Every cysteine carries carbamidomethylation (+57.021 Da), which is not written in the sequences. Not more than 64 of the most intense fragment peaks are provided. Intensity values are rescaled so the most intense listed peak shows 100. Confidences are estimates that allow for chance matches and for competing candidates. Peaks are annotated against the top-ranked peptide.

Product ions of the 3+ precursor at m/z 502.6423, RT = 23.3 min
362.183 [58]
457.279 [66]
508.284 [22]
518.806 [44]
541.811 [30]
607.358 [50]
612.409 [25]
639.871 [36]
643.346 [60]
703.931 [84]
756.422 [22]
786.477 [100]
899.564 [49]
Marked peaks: [(612.409, "y6"), (786.477, "y8"), (899.564, "y9"), (518.806, "y10²⁺"), (639.871, "y12²⁺"), (703.931, "y13²⁺"), (607.358, "b5")]
Ranked matches: {"VKELHISSPILAAK": "90%"}
Precursor mass error: +4.9 ppm | Share of listed intensity explained: 60% | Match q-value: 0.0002 | Stretches of unproven order: E3-L4, P9-K14

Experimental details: The sample analysed here came from Arabidopsis thaliana. Strep-Tactin XT affinity purification, SDS-PAGE, 6 gel slices per lane, in-gel trypsin digestion, nanoLC C18 100 min gradient, Q Exactive data-dependent MS/MS. Proteins were subjected to digestion with trypsin. Acquisition was done on Q Exactive.